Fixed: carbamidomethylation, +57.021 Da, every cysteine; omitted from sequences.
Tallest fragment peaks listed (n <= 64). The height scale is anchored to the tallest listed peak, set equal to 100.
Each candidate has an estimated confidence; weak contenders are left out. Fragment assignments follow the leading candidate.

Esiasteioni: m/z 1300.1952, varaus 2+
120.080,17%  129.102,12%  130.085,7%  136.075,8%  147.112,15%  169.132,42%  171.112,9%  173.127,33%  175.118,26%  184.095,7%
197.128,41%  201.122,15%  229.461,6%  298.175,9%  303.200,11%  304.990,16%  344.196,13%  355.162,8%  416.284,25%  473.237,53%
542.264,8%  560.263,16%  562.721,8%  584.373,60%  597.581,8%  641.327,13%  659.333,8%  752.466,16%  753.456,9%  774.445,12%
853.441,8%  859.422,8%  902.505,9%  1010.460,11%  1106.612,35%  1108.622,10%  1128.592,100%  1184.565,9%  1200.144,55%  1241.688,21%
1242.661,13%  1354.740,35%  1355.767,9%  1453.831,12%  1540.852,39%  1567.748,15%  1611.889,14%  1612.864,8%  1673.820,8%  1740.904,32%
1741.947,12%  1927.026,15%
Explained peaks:
mz,ion
1128.592,y11
584.373,y6
1200.144,y23^2
473.237,internal PVFE
169.132,internal VP-28
197.128,internal VP
1540.852,y15
1354.740,y13
173.127,a2
416.284,y4
1241.688,y12
120.080,Imm-F
752.466,y8
147.112,y1
1927.026,y19
201.122,b2
1611.889,y16
344.196,internal PVF
129.102,y1-18
1453.831,y14
303.200,y3
171.112,internal LG
298.175,b3
659.333,internal PVFESV
130.085,y1-17
Peptide: TVPVFESVEASVLLPEQPAPALGVK, carrying a sodium ion in place of a proton (+21.982 Da) at an undetermined site
Probability: 0.90
Runners-up: n/a
Protein's organism: Mus musculus

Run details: The sample derives from Mus musculus. Sample conditions: material: male germ cells; fraction: fraction 3. Digestion: trypsin. The instrument was Q Exactive HF, and the fragmentation method was HCD.